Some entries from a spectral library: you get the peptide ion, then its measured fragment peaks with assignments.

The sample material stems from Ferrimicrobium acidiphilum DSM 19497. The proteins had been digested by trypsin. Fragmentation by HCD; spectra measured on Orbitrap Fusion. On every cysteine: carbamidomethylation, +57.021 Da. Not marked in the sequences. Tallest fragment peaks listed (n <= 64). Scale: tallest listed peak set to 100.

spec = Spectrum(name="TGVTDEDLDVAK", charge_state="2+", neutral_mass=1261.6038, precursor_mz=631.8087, msms=[(124.224, 3), (129.102, 6, "y(1)-H2O"), (129.337, 2), (130.085, 3, "y(1)-NH3"), (131.081, 5, "a(2)"), (139.713, 3), (147.112, 4, "y(1)"), (157.133, 8), (159.076, 25, "b(2)"), (173.128, 5), (173.404, 5), (185.128, 4), (201.123, 7, "y(2)-NH3"), (213.123, 10), (217.081, 4, "TD internal"), (218.150, 12, "y(2)"), (219.755, 3), (220.682, 3), (221.077, 5), (258.145, 19, "b(3)"), (317.219, 6, "y(3)"), (341.179, 6, "b(4)-H2O"), (359.195, 6, "b(4)"), (432.245, 9, "y(4)"), (456.201, 3), (461.152, 6, "TDED internal"), (472.680, 3), (545.331, 12, "y(5)"), (572.276, 8, "y(11)-H2O(2+)"), (597.763, 3), (622.805, 5, "p-H2O(2+)"), (624.286, 6), (660.356, 12, "y(6)"), (687.282, 4), (689.262, 10), (788.328, 5), (789.400, 19, "y(7)"), (904.425, 40, "y(8)"), (949.407, 7), (988.472, 7), (1005.476, 100, "y(9)"), (1078.457, 9), (1105.548, 7), (1161.571, 6, "y(11)"), (1238.427, 4)])
Confidence in the match: secure

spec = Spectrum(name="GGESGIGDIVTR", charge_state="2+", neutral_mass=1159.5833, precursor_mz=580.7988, msms=[(115.049, 6, "b(2)"), (130.049, 2), (175.118, 3, "y(1)"), (187.071, 3, "GE internal"), (199.071, 2, "ES-H2O internal"), (216.097, 2, "a(3)"), (217.081, 4, "ES internal"), (244.092, 10, "b(3)"), (256.092, 1, "GES-H2O internal"), (258.145, 2, "SGI internal"), (259.104, 1), (274.103, 2, "GES internal"), (276.166, 7, "y(2)"), (286.103, 2), (312.156, 2), (313.114, 3, "b(4)-H2O"), (331.124, 7, "b(4)"), (341.182, 3), (352.125, 1), (353.110, 2), (360.151, 1, "a(5)"), (369.176, 2), (370.135, 5, "b(5)-H2O"), (375.235, 8, "y(3)"), (387.230, 1, "y(7)(2+)"), (388.146, 10, "b(5)"), (399.186, 2), (438.197, 2), (447.787, 1), (455.225, 4), (456.212, 2), (459.255, 3, "y(9)(2+)"), (465.210, 2), (473.235, 12, "a(6)"), (483.220, 8, "b(6)-H2O"), (488.319, 11, "y(4)"), (501.231, 8, "b(6)"), (523.779, 1, "y(10)(2+)"), (540.242, 1, "b(7)-H2O"), (543.287, 1, "y(11)-H2O(2+)"), (562.788, 4), (571.794, 10, "p-H2O(2+)"), (603.346, 10, "y(5)"), (660.368, 100, "y(6)"), (673.277, 1, "b(8)"), (684.330, 1), (768.363, 1), (773.453, 24, "y(7)"), (830.474, 47, "y(8)"), (899.495, 3, "y(9)-H2O"), (917.506, 39, "y(9)")])
Confidence in the match: secure

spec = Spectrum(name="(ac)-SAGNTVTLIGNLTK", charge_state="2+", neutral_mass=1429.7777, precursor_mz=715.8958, msms=[(147.113, 4, "y(1)"), (172.072, 2, "GN internal"), (183.077, 15, "b(2)-H2O"), (198.087, 2, "NT-H2O internal"), (201.087, 5, "b(2)"), (216.098, 5, "NT internal"), (243.109, 10, "AGN internal"), (248.161, 10, "y(2)"), (255.109, 3, "GNT-H2O internal"), (258.109, 10, "b(3)"), (273.120, 4, "GNT internal"), (285.157, 3, "IGN internal"), (326.146, 5), (327.130, 3), (344.157, 5, "a(4)"), (354.140, 2, "b(4)-H2O"), (354.179, 2), (361.245, 6, "y(3)"), (372.152, 5, "b(4)"), (386.205, 3, "GNLT internal"), (398.204, 3), (425.215, 2), (429.173, 3), (437.179, 4), (455.190, 36, "b(5)-H2O"), (456.186, 5), (473.201, 28, "b(5)"), (475.289, 8, "y(4)"), (499.289, 2), (509.238, 3), (515.285, 2, "y(5)-NH3"), (521.321, 6, "y(10)-H2O(2+)"), (526.264, 6), (527.249, 6), (532.311, 51, "y(5)"), (536.248, 2), (554.259, 17, "b(6)-H2O"), (555.251, 5), (572.268, 4, "b(6)"), (578.342, 3, "y(11)-H2O(2+)"), (578.839, 3, "y(11)-NH3(2+)"), (612.372, 3), (637.297, 5), (638.283, 4), (642.373, 4, "y(13)-H2O(2+)"), (645.395, 33, "y(6)"), (655.307, 10, "b(7)-H2O"), (656.298, 5), (673.318, 4, "b(7)"), (706.893, 3, "p-H2O(2+)"), (750.382, 2), (758.479, 23, "y(7)"), (768.391, 8, "b(8)-H2O"), (841.517, 4, "y(8)-H2O"), (842.504, 4, "y(8)-NH3"), (859.527, 100, "y(8)"), (958.595, 40, "y(9)"), (1041.635, 3, "y(10)-H2O"), (1059.643, 22, "y(10)"), (1155.675, 3, "y(11)-H2O"), (1156.663, 4, "y(11)-NH3"), (1173.684, 6, "y(11)"), (1213.682, 4, "y(12)-NH3"), (1230.707, 4, "y(12)")])
Confidence in the match: secure

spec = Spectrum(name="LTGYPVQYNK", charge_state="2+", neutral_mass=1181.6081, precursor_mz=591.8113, msms=[(129.102, 9, "y(1)-H2O"), (136.076, 12, "Imm-Y"), (142.123, 6), (147.113, 4, "y(1)"), (152.107, 4), (153.066, 4), (169.133, 6), (170.092, 33), (185.092, 4), (187.144, 22, "a(2)"), (193.097, 5), (197.129, 8, "b(2)-H2O"), (215.139, 21, "b(2)"), (218.096, 20), (240.135, 5), (246.091, 6), (254.150, 25, "b(3)-H2O"), (261.156, 4, "y(2)"), (272.161, 6, "b(3)"), (294.146, 4), (322.141, 5, "TGY internal"), (325.188, 11, "PVQ internal"), (358.209, 4), (374.704, 17, "y(6)(2+)"), (407.230, 19), (417.213, 4, "b(4)-H2O"), (424.221, 13, "y(3)"), (435.758, 4), (436.260, 4), (488.252, 5, "YPVQ internal"), (499.724, 9), (509.619, 20), (509.954, 11), (528.245, 5), (535.254, 5, "y(4)-NH3"), (551.283, 4), (552.279, 13, "y(4)"), (569.306, 9), (601.405, 8), (643.370, 5), (651.348, 5, "y(5)"), (656.339, 7), (664.370, 11), (671.379, 5), (671.883, 14), (714.897, 9), (715.400, 19), (731.377, 7, "y(6)-NH3"), (748.401, 100, "y(6)"), (754.922, 4), (755.412, 4), (763.423, 20), (763.926, 48), (777.454, 5), (786.366, 5), (834.939, 4), (870.507, 44), (901.386, 6), (911.464, 8, "y(7)"), (968.487, 46, "y(8)"), (998.437, 14), (998.613, 5), (999.612, 7), (1069.535, 19, "y(9)")])
Confidence in the match: secure